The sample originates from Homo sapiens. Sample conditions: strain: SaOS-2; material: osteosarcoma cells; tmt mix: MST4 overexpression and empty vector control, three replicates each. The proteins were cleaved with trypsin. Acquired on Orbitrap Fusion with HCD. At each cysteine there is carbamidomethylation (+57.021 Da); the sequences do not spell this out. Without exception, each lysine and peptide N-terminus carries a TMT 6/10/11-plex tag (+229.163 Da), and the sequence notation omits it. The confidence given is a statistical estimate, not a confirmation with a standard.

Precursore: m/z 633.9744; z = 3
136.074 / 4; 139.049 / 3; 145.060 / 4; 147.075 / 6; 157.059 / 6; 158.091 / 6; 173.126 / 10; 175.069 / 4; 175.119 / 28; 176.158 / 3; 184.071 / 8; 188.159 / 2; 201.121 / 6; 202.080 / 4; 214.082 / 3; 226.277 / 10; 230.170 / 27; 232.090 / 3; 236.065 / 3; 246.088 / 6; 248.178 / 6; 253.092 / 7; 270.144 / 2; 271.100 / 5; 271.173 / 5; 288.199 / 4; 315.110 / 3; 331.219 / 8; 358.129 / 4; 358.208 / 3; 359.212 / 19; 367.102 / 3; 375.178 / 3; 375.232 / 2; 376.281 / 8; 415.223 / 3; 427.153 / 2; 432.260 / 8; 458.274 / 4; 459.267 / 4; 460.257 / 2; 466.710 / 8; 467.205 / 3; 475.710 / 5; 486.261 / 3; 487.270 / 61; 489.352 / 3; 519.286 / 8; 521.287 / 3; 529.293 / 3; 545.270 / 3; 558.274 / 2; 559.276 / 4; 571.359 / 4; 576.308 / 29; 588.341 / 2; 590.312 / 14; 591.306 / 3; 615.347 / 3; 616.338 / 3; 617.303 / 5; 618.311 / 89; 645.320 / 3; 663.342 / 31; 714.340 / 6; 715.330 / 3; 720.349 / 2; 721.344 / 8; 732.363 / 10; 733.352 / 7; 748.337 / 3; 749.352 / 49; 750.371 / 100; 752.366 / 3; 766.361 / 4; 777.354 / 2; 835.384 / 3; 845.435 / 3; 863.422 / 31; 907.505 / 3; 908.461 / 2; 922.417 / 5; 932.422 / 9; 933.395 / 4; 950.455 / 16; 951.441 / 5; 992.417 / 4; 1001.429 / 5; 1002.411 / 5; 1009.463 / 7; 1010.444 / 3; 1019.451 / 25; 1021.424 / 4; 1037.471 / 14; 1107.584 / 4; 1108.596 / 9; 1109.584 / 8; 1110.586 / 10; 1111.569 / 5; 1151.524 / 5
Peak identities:
y(1) +R 175.119
y(2) +L 288.199
y(3) +S 375.232
y(4) +G 432.260
y(5) +S 519.286
y(6) +G 576.308
y(7) +S 663.342
y(8) +S 750.371
b(1) +E 359.212
b(2) +Q 487.270
b(3) +M 618.311
b(4) +M 749.352
b(7) +NSS 1037.471
y(1)-NH3 158.091
y(2)-NH3 271.173
y(3)-NH3 358.208
y(4)-NH3 415.223
y(6)-NH3 559.276
y(8)-H2O 732.363
y(8)-NH3 733.352
y(9)-H2O 845.435
b(6)-H2O 932.422
b(6)-NH3 933.395
b(7)-H2O 1019.451
a(1) 331.219
a(3) 590.312
a(7) 1009.463
precursor++ 950.455
int(SG) 145.060
int(SS-CO) 147.075
int(SS-H2O) 157.059
int(SI-CO) 173.126
int(SS) 175.069
int(NS-H2O) 184.071
int(SI) 201.121
int(NS) 202.080
int(SSG-H2O) 214.082
int(SSG) 232.090
int(MN) 246.088
intact tag 230.170
Candidate peptides:
1. EQMMNSSISSGSGSLR - 99%
Mods: only the fixed ones; Monoisotopic mass: 1898.9029 Da; Mass error: -0.8 ppm; Matched intensity: 70%; Bond coverage: 13 of 15; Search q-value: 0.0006; Protein match: Disks large homolog 1 (DLG1, Q12959); Location: 562-577; Measured neutral mass: 1898.901 Da